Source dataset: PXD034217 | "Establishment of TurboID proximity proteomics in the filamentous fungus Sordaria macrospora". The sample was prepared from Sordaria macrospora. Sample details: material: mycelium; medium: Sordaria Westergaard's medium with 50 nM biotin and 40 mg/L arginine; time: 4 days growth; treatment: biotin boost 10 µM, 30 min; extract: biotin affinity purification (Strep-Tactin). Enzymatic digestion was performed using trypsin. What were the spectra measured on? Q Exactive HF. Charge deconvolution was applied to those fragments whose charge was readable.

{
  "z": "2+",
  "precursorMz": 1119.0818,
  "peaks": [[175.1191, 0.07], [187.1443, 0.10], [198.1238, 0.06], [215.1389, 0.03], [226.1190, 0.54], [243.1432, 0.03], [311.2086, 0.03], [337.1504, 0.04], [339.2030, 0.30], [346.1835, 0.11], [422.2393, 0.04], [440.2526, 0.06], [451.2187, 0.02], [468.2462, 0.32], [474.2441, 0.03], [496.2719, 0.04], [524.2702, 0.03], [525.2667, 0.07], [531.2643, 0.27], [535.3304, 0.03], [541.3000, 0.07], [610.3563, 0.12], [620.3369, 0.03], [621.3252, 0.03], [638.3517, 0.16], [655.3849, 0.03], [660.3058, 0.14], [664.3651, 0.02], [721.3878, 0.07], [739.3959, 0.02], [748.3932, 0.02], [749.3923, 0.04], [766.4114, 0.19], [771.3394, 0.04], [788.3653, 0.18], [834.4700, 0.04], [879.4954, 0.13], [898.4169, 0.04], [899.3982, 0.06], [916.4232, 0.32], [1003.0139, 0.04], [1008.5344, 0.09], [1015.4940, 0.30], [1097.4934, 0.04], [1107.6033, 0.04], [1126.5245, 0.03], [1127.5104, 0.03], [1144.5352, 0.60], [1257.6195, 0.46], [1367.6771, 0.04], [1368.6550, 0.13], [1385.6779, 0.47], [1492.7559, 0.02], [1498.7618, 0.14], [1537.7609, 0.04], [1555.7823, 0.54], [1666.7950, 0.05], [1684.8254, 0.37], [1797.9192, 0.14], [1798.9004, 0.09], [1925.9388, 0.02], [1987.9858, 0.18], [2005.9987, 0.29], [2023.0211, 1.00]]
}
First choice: TIPQLEGLQIEVQQEGQGNR
P(correct): 99%
PTMs: none
Molecular formula: C94H157N29O34
Share of listed intensity explained: 84%
Bond coverage: 16 of 19
Measured neutral mass: 2236.149 Da
Termini: one end was not made by the enzyme
Order taken from the database: T1-I2, P3-Q4, G18-N19
Assigned peaks: 175.1191 = y1; 346.1835 = y3; 474.2441 = y4; 531.2643 = y5; 660.3058 = y6; 788.3653 = y7; 916.4232 = y8; 1015.4940 = y9; 1144.5352 = y10; 1257.6195 = y11; 1385.6779 = y12; 1498.7618 = y13; 1555.7823 = y14; 1684.8254 = y15; 1797.9192 = y16; 2023.0211 = y18; 215.1389 = b2; 440.2526 = b4; 739.3959 = b7; 771.3394 = y7-NH3; 898.4169 = y8-H2O; 899.3982 = y8-NH3; 1126.5245 = y10-H2O; 1127.5104 = y10-NH3; 1367.6771 = y12-H2O; 1368.6550 = y12-NH3; 1537.7609 = y14-H2O; 2005.9987 = y18-NH3; 1003.0139 = y18-H2O 2+; 422.2393 = b4-H2O; 664.3651 = b6-H2O; 721.3878 = b7-H2O; 834.4700 = b8-H2O; 187.1443 = a2; 198.1238 = int. PQ-CO; 226.1190 = int. PQ; 339.2030 = int. IPQ; 468.2462 = int. PQLE; 525.2667 = int. PQLEG; 638.3517 = int. PQLEGL